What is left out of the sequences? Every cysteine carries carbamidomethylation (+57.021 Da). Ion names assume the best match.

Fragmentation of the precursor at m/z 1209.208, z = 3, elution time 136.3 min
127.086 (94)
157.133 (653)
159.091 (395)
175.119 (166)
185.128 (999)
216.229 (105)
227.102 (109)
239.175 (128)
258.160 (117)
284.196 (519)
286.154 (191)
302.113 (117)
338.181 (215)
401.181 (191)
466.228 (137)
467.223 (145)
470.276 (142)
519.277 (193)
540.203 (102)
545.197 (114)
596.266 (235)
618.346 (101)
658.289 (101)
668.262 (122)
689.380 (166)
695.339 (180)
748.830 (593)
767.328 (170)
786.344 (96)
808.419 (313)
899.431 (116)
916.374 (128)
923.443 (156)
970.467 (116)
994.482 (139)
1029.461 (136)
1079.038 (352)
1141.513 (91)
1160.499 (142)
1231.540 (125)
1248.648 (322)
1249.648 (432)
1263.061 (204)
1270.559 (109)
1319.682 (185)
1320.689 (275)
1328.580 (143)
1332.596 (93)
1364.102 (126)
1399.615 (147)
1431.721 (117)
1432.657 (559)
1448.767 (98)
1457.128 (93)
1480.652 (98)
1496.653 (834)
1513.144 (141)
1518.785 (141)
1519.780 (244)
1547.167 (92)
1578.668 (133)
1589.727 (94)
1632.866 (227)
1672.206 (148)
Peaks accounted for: a2 (157.13) | immonium W (159.09) | y1 (175.12) | b2 (185.13) | int PE (227.10) | int VW-CO (258.16) | b3 (284.20) | int VW (286.15) | int WD (302.11) | y2 (338.18) | int VWD (401.18) | y3 (467.22) | b4 (470.28) | int WDQD (545.20) | y4 (596.27) | y12++ (748.83) | b8 (899.43) | b9 (970.47) | y21++ (1263.06) | y10 (1270.56) | y22++ (1328.58) | y23++ (1364.10) | y11 (1399.62) | y25++ (1457.13) | y12 (1496.65) | y27++ (1578.67)
Putative peptide: AIVWDQDAAMGSNYHVEEIPEDMVEISET(fo)YR (uncertain, 40%); none of these (uncertain, 60%)
Precursor neutral mass: 3624.602 Da

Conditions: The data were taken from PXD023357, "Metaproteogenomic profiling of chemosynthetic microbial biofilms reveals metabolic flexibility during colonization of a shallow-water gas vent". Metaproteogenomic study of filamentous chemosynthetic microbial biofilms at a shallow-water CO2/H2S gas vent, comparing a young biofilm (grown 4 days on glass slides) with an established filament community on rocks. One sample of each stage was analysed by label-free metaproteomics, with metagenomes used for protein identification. Experimental condition: organism: microbial mat metagenome (Epsilon- and Gammaproteobacteria); material: filamentous microbial biofilm; setting: shallow-water marine gas vent, about 3 m depth; extract: total protein, Laemmli buffer and urea, in-gel trypsin digest; method: label-free nanoLC-MS/MS, C18, Q Exactive HF, data-dependent acquisition. Enzyme used for proteolysis: trypsin.